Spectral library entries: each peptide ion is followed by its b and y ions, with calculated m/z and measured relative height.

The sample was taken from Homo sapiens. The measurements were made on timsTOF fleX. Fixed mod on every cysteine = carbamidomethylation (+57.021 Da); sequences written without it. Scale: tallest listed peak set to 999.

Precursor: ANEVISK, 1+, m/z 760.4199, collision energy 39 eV
BEGIN PEAKS
315.130=999 [b3]
347.229=625 [y3]
414.198=417 [b4]
446.297=93 [y4]
527.282=639 [b5]
575.340=402 [y5]
689.383=187 [y6]
END PEAKS

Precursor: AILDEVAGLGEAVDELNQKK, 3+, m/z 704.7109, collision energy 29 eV
BEGIN PEAKS
413.239=467 [b4]
522.788=437 [y9 2+]
542.282=305 [b5]
615.820=431 [y11 2+]
641.350=341 [b6]
700.873=999 [y13 2+]
712.388=60 [b7]
736.391=455 [y14 2+]
759.436=455 [y6]
785.925=490 [y15 2+]
850.447=347 [y16 2+]
874.463=209 [y7]
882.493=293 [b9]
907.960=473 [y17 2+]
939.515=126 [b10]
964.502=909 [y18 2+]
973.531=341 [y8]
1044.568=371 [y9]
1068.557=54 [b11]
1230.632=215 [y11]
END PEAKS

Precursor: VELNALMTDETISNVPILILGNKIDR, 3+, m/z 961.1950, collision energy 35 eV
BEGIN PEAKS
229.118=704 [b2]
342.202=540 [b3]
527.282=663 [b5]
640.366=491 [b6]
771.407=385 [b7]
833.007=999 [y15 2+]
948.052=237 [y17 2+]
987.482=213 [b9]
1005.565=401 [y18 2+]
1056.089=360 [y19 2+]
1121.609=369 [y20 2+]
1178.151=410 [y21 2+]
1270.691=663 [y23 2+]
END PEAKS

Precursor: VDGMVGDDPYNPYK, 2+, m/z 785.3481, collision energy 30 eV
BEGIN PEAKS
272.124=116 [b3]
403.165=732 [b4]
407.229=662 [y3]
502.233=999 [b5]
781.388=523 [y6]
1011.442=256 [y8]
1068.463=523 [y9]
1163.467=732 [b11]
1167.532=569 [y10]
END PEAKS

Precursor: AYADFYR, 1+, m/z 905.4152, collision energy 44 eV
BEGIN PEAKS
421.172=999 [b4]
485.251=759 [y3]
568.240=323 [b5]
600.278=203 [y4]
671.315=563 [y5]
END PEAKS

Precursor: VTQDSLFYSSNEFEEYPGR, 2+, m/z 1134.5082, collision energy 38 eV
BEGIN PEAKS
444.209=449 [b4]
492.257=591 [y4]
531.241=520 [b5]
621.299=999 [y5]
644.325=469 [b6]
750.342=255 [y6]
791.393=591 [b7]
897.410=489 [y7]
1026.453=734 [y8]
1041.489=92 [b9]
1140.496=235 [y9]
1227.528=245 [y10]
1477.623=245 [y12]
END PEAKS

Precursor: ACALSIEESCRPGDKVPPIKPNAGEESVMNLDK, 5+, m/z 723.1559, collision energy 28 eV
BEGIN PEAKS
232.075=64 [b2]
416.196=157 [b4]
489.267=999 [y4]
702.327=264 [y13 2+]
745.355=235 [b7]
837.882=478 [b15 2+]
887.417=435 [b16 2+]
919.969=471 [y17 2+]
935.450=685 [y8]
END PEAKS

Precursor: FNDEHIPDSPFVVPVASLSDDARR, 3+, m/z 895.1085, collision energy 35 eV
BEGIN PEAKS
643.247=755 [b5]
756.331=707 [b6]
766.415=597 [y14 2+]
858.457=999 [y16 2+]
964.497=646 [y18 2+]
968.411=402 [b8]
1021.039=536 [y19 2+]
1299.564=475 [b11]
END PEAKS